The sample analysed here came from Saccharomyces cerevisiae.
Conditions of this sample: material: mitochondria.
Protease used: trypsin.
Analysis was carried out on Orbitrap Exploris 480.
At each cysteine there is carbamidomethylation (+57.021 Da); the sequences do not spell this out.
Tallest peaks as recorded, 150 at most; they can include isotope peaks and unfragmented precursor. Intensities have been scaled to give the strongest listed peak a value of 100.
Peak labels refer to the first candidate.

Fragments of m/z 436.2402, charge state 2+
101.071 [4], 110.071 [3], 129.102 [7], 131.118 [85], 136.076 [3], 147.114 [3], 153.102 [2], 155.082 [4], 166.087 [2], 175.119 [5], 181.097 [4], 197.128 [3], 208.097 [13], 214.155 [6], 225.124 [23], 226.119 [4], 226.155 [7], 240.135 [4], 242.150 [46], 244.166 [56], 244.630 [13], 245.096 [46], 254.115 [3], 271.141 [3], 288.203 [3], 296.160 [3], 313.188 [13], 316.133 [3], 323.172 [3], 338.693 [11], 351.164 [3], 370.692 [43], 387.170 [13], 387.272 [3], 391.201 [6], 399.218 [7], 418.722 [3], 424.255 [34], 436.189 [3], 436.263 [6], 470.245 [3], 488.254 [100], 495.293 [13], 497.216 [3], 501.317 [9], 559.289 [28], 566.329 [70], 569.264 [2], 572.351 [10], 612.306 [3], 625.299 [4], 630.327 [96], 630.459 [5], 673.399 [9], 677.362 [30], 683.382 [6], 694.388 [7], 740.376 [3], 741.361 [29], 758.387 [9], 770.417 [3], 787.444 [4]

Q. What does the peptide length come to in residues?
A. The peptide has 8 residues.

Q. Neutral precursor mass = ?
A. 870.466 Da, which is the difference m/z − 1.00728 multiplied by 2.

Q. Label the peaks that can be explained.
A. y1 +K = 147.114, y2 +P = 244.166, y3 +M(+15.99) = 391.201, y4 +P = 488.254, y4^2+ = 244.630, y5 +A = 559.289, y6 +A = 630.327, y7 +Q = 758.387, b2 +LQ = 242.150, b3 +A = 313.188, y1-H2O = 129.102, y2-H2O = 226.155, y4-CH4SO = 424.255, y4-H2O = 470.245, y5-CH4SO = 495.293, y6-CH4SO = 566.329, y7-CH4SO = 694.388, y7-NH3 = 741.361, b2-NH3 = 225.124, b3-NH3 = 296.160, a2 = 214.155, internal-AAP = 240.135, internal-PM(+15.99) = 245.096, internal-QAA = 271.141, internal-APM(+15.99) = 316.133, internal-AAPM(+15.99) = 387.170, Imm-Q = 101.071

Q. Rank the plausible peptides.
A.
  LQAAPM(+15.99)PK (firm, 99%)

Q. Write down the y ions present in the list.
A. y1, y2, y3, y4, y5, y6 and y7.

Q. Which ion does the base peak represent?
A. The peak at m/z 488.254 belongs to y4, i.e. the last 4 residues (PMPK), charge 1+.

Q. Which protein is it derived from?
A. Mitochondrial dicarboxylate transporter (DIC1, Q06143), residues 41 to 48.

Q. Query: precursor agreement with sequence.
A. The deviation from the calculated m/z of 436.2389 is +2.9 ppm.